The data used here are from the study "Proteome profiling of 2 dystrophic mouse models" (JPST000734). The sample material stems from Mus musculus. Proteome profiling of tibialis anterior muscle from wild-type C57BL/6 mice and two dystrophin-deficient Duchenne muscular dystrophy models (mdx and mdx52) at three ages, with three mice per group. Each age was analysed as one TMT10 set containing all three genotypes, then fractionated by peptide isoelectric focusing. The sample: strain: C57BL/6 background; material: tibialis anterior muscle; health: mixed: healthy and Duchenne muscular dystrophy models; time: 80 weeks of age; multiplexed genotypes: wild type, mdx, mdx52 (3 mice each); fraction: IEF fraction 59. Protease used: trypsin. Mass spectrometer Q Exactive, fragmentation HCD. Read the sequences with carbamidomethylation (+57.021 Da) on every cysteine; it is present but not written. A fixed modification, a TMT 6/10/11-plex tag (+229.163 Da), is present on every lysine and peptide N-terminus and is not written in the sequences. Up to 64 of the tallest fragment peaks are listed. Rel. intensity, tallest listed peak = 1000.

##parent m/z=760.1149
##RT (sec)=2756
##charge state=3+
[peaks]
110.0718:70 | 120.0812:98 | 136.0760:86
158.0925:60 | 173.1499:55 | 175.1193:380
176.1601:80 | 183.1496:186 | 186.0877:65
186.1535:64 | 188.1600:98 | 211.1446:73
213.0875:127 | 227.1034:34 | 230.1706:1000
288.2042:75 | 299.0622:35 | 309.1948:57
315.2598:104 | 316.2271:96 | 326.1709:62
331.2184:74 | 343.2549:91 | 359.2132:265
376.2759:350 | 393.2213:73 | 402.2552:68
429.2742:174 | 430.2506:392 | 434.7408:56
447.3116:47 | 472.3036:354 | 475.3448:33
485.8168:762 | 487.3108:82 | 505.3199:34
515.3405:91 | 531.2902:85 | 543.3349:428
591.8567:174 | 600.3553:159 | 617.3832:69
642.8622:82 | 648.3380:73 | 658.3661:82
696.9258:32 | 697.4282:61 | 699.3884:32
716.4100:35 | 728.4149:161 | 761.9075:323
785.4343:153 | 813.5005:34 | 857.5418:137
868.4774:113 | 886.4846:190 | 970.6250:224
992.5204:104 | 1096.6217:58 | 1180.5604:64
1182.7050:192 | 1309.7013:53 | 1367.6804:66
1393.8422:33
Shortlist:
* EAIGQGTPIPDLPEVKR, probability 0.99
Modified residues: only the fixed ones; Matched intensity: 65%; Bond coverage: 12 of 16; Measured neutral mass: 2277.323 Da
Peak assignments: y1 (175.1193); y3 2+ (316.2271); y5 (857.5418); y5 2+ (429.2742); y6 (970.6250); y6 2+ (485.8168); y8 (1182.7050); y8 2+ (591.8567); y10 2+ (696.9258); b1 (359.2132); b2 (430.2506); b3 (543.3349); b4 (600.3553); b5 (728.4149); b6 (785.4343); b7 (886.4846); b9 (1096.6217); y1-NH3 (158.0925); b7-H2O (868.4774); a1 (331.2184); a2 (402.2552); a3 (515.3405); int PI-CO (183.1496); int GQ (186.0877); int PI (211.1446); int PD (213.0875); int PE (227.1034); int IPD (326.1709); intact tag (230.1706)